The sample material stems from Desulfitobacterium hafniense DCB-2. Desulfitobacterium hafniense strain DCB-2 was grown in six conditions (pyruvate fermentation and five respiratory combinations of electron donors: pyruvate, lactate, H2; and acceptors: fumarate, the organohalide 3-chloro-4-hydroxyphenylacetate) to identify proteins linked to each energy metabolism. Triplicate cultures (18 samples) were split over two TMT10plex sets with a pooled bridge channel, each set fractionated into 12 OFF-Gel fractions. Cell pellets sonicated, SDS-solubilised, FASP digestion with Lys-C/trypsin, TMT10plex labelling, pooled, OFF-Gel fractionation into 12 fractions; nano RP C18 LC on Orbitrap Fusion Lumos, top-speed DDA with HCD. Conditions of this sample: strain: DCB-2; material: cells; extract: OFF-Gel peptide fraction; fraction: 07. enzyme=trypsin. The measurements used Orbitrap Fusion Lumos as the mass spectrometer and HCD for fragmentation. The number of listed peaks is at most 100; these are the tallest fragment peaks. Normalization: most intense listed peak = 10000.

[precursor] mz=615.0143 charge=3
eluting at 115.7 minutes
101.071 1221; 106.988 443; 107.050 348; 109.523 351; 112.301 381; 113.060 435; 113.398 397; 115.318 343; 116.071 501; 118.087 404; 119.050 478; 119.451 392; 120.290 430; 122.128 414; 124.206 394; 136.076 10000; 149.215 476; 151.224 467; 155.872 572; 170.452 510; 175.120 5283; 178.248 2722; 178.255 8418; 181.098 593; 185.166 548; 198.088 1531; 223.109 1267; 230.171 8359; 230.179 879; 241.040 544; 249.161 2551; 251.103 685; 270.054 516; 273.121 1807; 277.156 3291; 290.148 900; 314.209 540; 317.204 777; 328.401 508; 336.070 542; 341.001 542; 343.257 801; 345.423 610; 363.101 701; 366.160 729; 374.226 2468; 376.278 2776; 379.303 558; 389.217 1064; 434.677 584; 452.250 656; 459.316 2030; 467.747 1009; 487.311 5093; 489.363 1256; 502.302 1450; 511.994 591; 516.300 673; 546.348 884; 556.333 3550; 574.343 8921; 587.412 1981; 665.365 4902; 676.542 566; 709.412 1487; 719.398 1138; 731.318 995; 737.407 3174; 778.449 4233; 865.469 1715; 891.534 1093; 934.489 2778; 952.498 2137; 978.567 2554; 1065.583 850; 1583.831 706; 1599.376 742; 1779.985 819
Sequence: [TMT6plex]-SGISYQSLIYLVDR (0.99)
Modified residues: a TMT 6/10/11-plex tag on the N-terminus
Formula: C81[13C]4H136N19[15N]O25
Calculated monoisotopic mass: 1842.0090 Da
Matched intensity: 68%
Bond coverage: 13 of 13
Species: Desulfitobacterium hafniense
Termini: one end was not made by the enzyme
Labelled peaks: {"immonium Q": 101.071, "immonium Y": 136.076, "y1": 175.120, "int SY-CO": 223.109, "intact tag": 230.171, "int IY-CO": 249.161, "int SY": 251.103, "y2-NH3": 273.121, "int IY": 277.156, "y2": 290.148, "int SLI": 314.209, "b1": 317.204, "b2": 374.226, "y3": 389.217, "a3": 459.316, "b3": 487.311, "y4": 502.302, "a4": 546.348, "b4-H2O": 556.333, "b4": 574.343, "y5": 665.365, "a5": 709.412, "b5-H2O": 719.398, "b5": 737.407, "y6": 778.449, "b6": 865.469, "y7": 891.534, "b7-H2O": 934.489, "b7": 952.498, "y8": 978.567, "b8": 1065.583}